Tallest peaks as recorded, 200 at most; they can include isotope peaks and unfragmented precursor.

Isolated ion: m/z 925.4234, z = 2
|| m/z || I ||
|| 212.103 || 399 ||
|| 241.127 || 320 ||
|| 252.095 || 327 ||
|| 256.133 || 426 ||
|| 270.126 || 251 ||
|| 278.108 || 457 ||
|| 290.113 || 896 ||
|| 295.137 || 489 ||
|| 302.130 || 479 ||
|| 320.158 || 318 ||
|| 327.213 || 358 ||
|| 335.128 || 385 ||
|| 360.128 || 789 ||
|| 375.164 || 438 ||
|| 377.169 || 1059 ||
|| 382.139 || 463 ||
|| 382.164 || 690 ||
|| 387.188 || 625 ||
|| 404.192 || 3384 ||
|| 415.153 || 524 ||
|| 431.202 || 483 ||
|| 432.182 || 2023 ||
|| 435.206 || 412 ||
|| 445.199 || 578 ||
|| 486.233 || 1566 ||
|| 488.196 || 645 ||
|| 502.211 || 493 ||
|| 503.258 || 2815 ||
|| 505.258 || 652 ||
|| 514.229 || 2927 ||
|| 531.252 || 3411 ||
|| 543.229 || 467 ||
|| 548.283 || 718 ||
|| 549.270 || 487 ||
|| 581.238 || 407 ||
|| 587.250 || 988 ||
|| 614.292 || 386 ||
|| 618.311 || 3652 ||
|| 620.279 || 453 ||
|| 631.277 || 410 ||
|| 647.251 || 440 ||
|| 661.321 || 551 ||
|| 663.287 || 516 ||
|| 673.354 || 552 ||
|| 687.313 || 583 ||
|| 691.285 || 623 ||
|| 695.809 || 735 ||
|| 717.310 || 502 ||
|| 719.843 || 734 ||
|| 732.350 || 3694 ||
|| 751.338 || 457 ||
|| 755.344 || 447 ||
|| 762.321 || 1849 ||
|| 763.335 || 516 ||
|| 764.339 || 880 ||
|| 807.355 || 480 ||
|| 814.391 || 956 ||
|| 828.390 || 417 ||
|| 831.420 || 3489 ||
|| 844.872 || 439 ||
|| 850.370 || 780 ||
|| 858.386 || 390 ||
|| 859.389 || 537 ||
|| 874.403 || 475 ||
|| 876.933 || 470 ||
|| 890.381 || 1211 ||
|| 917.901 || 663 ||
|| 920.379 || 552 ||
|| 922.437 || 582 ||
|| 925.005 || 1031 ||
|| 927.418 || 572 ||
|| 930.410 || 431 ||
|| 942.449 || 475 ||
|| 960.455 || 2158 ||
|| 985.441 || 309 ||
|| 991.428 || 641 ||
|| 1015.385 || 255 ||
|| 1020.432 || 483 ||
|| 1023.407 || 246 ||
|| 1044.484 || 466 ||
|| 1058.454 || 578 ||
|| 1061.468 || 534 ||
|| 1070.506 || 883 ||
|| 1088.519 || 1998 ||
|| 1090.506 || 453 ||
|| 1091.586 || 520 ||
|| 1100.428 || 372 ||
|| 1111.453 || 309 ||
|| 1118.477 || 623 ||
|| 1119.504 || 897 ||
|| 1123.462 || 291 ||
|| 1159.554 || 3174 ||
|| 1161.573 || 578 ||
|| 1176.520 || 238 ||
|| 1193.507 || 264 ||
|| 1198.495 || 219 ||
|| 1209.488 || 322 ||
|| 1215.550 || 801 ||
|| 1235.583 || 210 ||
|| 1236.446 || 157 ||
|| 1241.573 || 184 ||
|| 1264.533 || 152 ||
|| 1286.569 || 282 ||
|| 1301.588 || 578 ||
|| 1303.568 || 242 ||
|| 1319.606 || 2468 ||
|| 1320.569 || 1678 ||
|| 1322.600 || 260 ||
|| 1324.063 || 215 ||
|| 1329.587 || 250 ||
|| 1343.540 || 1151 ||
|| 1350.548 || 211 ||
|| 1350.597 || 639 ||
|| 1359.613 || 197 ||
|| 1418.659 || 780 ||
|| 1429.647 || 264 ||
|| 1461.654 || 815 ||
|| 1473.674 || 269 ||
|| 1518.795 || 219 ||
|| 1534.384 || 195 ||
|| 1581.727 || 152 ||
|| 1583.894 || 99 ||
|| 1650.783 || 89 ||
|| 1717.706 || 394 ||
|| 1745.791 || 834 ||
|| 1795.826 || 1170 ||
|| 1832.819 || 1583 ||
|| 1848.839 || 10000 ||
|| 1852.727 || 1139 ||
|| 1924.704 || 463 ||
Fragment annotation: 377.169 is y3 | 618.311 is y5 | 732.350 is y6 | 831.420 is y7 | 960.455 is y8 | 1088.519 is y9 | 1159.554 is y10 | 1319.606 is y11 | 1418.659 is y12 | 1581.727 is y13 | 432.182 is b4 | 531.252 is b5 | 691.285 is b6 | 762.321 is b7 | 890.381 is b8 | 1118.477 is b10 | 1473.674 is b13 | 488.196 is y4-NH3 | 814.391 is y7-NH3 | 942.449 is y8-H2O | 1070.506 is y9-H2O | 1301.588 is y11-H2O | 252.095 is b3-NH3 | 415.153 is b4-NH3 | 514.229 is b5-NH3 | 241.127 is a3 | 404.192 is a4 | 503.258 is a5 | 663.287 is a6 | 375.164 is internal-PNY
Assignment: GPNYVC(cam)AQEVNLQN(deam)DK
Estimated confidence: 85%
Explained intensity: 43% | Cleavages seen: 10 of 15 | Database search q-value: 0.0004 | Species: Mus musculus | Neutral mass: 1848.832 Da | Residues whose order the peaks leave open: G1-N3, L12-Q13, N14-K16

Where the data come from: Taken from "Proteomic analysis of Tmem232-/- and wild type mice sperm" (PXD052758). The sample analysed here came from Mus musculus. Experimental condition: material: sperm from caudal epididymis; time: 8 weeks old; multiplexed genotypes: Tmem232 knockout and wild type. Enzyme used for proteolysis: trypsin. Mass spectrometer used: timsTOF Pro. Peaks come from MaxQuant's processed lists, in which most multiply charged fragments are given as 1+.